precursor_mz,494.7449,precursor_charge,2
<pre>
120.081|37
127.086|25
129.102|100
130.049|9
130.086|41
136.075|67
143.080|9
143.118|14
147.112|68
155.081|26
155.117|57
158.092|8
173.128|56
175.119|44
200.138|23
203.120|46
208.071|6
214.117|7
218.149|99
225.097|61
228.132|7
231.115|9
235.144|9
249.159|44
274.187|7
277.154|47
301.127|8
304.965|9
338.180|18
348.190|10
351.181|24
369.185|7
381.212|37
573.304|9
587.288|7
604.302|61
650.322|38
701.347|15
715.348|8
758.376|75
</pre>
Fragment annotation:
175.119	y1 +R
604.302	y6
701.347	y7 +P
351.181	y7^2
758.376	y8 +G
231.115	b2 +VM
158.092	y1-NH3
203.120	a2
Suggested sequence: VMGPPSSGTR (very likely, 90%)
Modified residues: none
Elemental formula: C40H69N13O14S
Precursor mass error: -5.6 ppm
Matched intensity: 23%
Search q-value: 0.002
From protein: Centromere protein T (Cenpt, Q3TJM4)
Residues: 291-300
Precursor neutral mass: 987.475 Da

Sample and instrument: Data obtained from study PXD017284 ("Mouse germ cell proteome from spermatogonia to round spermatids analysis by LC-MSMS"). This one is from Mus musculus. The enzyme used for digestion was trypsin. MS/MS on Q Exactive HF, fragmentation by HCD.